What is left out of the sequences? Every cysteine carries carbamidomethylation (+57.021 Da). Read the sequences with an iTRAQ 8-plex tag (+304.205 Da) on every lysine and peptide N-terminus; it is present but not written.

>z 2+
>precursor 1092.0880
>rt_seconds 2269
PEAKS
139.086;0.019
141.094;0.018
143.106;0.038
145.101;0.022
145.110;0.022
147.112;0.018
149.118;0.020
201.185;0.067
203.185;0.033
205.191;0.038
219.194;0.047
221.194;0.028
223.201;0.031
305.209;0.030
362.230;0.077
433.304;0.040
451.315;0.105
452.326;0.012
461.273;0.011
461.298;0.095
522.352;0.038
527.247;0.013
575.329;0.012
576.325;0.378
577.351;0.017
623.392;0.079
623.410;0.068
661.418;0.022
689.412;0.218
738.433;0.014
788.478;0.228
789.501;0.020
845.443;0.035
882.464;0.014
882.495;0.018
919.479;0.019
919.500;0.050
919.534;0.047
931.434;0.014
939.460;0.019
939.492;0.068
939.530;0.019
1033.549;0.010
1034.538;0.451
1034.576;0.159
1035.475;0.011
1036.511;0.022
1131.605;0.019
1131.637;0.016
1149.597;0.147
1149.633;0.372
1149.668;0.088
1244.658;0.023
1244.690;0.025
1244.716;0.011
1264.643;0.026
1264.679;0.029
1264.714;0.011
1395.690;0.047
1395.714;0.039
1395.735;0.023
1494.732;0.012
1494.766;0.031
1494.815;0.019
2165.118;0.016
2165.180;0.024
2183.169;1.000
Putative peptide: GVDIVMDPLGGSDTAK
Chance of being right: 0.99
Calculated mass: 2182.1765 Da
Error: -6.9 ppm
Intensity explained: 75%
Cleavages seen: 14 of 15
Organism: Felis catus
Observed mass: 2182.161 Da
Order taken from the database: G11-S12
Explained peaks: whole tag = 305.209, b1 = 362.230, a2 = 433.304, y1 = 451.315, b2 = 461.298, y2 = 522.352, PLGGSD internal = 527.247, y9++ = 575.329, b3 = 576.325, y3 = 623.410, a4 = 661.418, b4 = 689.412, y4 = 738.433, b5 = 788.478, y6 = 882.495, b6 = 919.534, y7 = 939.492, b7 = 1034.538, y8-H2O = 1034.576, b8 = 1131.605, y9-H2O = 1131.637, y9 = 1149.633, b9 = 1244.690, y10 = 1264.679, y11 = 1395.714, y12 = 1494.766, parent = 2183.169

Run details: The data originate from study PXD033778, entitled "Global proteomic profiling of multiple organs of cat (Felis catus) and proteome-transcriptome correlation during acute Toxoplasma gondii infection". The sample material stems from Felis catus. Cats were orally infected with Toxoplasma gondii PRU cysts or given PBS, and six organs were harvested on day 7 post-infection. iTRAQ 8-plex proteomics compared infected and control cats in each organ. Sample details: time: 7 days post-infection. The protein sample was treated with trypsin for digestion. Spectra were acquired on TripleTOF 5600.